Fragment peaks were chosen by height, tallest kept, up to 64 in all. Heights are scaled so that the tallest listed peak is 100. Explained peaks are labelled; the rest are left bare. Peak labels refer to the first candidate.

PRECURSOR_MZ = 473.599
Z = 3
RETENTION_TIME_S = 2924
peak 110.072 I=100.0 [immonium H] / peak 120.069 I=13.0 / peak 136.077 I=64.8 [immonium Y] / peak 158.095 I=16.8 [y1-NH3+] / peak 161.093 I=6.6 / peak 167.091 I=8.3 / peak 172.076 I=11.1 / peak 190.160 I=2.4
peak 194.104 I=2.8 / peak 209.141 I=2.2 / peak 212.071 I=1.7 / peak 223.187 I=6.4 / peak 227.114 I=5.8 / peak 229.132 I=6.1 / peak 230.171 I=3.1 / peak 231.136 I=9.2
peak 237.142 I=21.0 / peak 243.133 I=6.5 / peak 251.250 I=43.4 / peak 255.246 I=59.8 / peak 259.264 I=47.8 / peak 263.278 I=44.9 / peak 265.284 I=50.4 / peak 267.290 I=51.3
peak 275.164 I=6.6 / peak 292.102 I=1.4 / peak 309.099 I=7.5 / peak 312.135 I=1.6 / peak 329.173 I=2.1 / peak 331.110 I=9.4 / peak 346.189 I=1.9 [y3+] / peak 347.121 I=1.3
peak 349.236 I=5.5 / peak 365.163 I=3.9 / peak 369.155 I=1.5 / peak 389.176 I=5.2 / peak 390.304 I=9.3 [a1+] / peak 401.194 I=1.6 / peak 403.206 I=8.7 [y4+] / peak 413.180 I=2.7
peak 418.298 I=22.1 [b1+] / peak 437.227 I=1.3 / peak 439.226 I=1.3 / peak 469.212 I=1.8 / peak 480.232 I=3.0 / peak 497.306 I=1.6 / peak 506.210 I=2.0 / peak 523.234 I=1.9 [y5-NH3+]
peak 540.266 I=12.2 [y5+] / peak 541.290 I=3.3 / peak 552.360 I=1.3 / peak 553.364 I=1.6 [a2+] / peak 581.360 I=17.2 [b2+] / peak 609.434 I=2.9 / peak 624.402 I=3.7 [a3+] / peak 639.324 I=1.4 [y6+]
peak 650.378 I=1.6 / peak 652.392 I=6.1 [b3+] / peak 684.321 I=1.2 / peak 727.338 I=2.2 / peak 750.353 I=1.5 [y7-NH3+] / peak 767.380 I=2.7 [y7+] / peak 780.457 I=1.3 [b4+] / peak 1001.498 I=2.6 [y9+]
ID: (tmtpro)-LYAQVHGNGR
Probability: 99%
Mods: a TMTpro tag on the N-terminus; Chemical formula: C56[13C]7H100N18[15N]2O17; Calculated monoisotopic mass: 1417.7751 Da; Intensity explained: 37%; Cleavages seen: 7 of 9; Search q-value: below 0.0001; Stretches of unproven order: N8-R10

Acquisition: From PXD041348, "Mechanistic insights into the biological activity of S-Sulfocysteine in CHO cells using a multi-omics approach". The material is from Cricetulus griseus. Experimental condition: run type: fraction series; strain: CHO-K1 GS; material: cells; extract: tryptic peptides, high pH reversed-phase fraction; fraction: fraction 3. The enzyme used for digestion was trypsin. Measured on timsTOF Pro.